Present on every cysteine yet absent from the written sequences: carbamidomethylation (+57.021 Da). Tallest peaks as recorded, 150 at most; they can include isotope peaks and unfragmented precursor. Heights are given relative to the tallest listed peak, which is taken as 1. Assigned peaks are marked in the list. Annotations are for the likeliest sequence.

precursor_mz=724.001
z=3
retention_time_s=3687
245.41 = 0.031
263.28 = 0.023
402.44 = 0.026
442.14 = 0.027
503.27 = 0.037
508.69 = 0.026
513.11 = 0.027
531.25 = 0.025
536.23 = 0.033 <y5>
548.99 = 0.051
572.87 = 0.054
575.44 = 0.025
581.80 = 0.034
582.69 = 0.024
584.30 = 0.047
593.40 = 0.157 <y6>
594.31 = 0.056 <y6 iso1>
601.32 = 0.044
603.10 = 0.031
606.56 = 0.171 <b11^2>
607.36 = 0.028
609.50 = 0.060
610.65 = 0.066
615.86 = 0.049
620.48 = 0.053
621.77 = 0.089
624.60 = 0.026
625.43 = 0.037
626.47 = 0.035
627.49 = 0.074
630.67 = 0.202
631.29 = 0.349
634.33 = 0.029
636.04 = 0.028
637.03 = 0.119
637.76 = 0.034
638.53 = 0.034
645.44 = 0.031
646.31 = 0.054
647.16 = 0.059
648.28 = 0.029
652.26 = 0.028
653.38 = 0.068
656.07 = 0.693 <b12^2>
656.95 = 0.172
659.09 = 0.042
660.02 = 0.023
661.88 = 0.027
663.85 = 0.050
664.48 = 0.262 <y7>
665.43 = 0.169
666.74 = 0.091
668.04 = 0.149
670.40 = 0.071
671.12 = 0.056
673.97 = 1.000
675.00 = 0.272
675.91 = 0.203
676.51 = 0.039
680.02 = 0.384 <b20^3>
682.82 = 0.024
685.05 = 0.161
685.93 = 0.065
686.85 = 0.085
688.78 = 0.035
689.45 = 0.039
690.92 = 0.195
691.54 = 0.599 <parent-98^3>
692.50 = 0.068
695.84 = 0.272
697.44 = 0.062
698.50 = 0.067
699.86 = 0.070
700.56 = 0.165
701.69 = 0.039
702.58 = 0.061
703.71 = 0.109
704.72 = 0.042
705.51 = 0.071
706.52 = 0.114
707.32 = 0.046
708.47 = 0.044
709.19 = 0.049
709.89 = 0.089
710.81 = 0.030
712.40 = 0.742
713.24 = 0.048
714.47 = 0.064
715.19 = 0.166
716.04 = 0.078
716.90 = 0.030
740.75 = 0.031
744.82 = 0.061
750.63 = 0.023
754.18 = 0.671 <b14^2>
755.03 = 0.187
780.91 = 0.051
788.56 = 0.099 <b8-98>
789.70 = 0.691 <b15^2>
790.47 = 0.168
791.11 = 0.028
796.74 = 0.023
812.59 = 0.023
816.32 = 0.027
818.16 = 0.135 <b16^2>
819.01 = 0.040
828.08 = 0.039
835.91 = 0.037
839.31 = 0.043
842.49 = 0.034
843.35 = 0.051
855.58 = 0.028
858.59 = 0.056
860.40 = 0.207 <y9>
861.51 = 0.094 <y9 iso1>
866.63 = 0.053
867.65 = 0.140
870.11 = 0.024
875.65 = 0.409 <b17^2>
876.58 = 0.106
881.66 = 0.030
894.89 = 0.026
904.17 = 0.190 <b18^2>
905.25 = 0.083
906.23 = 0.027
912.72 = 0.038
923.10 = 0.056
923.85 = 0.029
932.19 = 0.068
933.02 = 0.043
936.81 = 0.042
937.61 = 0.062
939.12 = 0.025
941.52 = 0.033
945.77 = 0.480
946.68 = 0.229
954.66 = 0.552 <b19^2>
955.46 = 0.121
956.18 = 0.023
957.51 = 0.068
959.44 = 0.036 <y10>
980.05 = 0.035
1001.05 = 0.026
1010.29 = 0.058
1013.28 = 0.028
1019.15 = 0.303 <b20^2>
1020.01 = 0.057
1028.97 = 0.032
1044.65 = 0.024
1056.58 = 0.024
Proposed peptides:
* LGS[+79.9663]PARHSPLDVPVAGDGTED - 70%
* LGSPARHS[+79.9663]PLDVPVAGDGTED - 25%
Localization is not certain.
Protein: Palmdelphin (Palmd, Q9JHU2)
Residues: 513-533
Taxon: Mus musculus
Precursor neutral mass: 2168.981 Da

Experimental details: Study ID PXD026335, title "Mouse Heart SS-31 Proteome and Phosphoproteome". The analysed material came from Mus musculus. Conditions of this sample: material: heart; extract: phosphopeptide enrichment (Fe-IMAC); method: LTQ Orbitrap Velos, CID ion trap MS/MS. The proteins had been digested by trypsin. Precursor fragmentation: CID. Low-resolution MS/MS; allow 0.5 m/z on fragment masses.